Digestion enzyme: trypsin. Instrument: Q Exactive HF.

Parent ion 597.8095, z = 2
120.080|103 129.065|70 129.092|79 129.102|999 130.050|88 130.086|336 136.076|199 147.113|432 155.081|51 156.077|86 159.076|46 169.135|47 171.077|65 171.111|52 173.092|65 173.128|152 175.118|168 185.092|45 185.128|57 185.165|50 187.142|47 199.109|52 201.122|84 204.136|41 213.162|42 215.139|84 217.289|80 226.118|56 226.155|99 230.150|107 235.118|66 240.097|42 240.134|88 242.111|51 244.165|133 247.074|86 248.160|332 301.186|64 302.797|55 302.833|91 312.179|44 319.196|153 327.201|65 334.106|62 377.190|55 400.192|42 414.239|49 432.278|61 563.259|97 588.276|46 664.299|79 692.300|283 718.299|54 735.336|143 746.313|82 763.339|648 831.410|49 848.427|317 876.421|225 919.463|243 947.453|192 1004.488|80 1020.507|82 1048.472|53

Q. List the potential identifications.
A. RENYEAIATK (confidence 0.99)

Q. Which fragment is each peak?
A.
m/z 147.113: y(1)
m/z 248.160: y(2)
m/z 319.196: y(3)
m/z 432.278: y(4)
m/z 400.192: b(3)
m/z 563.259: b(4)
m/z 692.300: b(5)
m/z 763.339: b(6)
m/z 876.421: b(7)
m/z 947.453: b(8)
m/z 129.102: y(1)-H2O
m/z 130.086: y(1)-NH3
m/z 230.150: y(2)-H2O
m/z 301.186: y(3)-H2O
m/z 1020.507: y(9)-H2O
m/z 746.313: b(6)-NH3
m/z 735.336: a(6)
m/z 848.427: a(7)
m/z 919.463: a(8)
m/z 155.081: internal-AT-H2O
m/z 173.092: internal-AT
m/z 185.128: internal-AI
m/z 136.076: immonium Y

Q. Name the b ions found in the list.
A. b3, b4, b5, b6, b7 and b8.

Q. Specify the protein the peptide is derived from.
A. Meiotic sister chromatid recombination protein 1 (ALT_1736, A0AAN4T7K6, Aspergillus lentulus), residues 126 to 135.

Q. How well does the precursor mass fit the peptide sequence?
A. Calc. m/z 597.8093, error +0.3 ppm.

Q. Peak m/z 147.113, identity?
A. That's y(1) at m/z 147.113, in other words the last residue (K), charge 1+.